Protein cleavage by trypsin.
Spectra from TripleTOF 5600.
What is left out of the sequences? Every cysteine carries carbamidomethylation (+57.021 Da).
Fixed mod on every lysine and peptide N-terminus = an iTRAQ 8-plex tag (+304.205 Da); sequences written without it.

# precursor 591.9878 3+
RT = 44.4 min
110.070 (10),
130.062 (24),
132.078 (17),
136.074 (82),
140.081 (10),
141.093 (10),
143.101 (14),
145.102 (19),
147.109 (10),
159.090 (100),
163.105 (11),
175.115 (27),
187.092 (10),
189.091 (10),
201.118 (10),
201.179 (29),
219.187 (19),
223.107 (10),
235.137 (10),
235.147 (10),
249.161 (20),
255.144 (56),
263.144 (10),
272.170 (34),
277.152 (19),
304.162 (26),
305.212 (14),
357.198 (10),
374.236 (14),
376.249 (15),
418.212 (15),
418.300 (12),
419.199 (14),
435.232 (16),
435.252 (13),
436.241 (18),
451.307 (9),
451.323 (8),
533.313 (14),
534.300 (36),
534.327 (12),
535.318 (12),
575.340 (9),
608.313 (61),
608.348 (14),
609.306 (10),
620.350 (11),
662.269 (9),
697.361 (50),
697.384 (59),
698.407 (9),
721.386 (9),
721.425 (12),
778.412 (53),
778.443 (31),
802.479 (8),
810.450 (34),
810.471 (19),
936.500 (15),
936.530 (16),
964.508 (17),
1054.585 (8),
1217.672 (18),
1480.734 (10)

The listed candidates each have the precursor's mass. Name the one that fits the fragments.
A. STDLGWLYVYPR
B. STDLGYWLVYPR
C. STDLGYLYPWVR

A, namely STDLGWLYVYPR. b and y ion matches: 8 for A, 5 for B and 3 for C.

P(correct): 0.99
Peaks accounted for: 175.115 is y1, 272.170 is y2, 435.232 is y3, 534.300 is y4, 697.361 is y5, 810.450 is y6, 608.313 is b3, 721.386 is b4, 778.412 is b5, 964.508 is b6, 255.144 is y2-NH3, 418.212 is y3-NH3, 936.500 is a6, 277.152 is int LY, 136.074 is imm. Y, 159.090 is imm. W, 305.212 is cleaved tag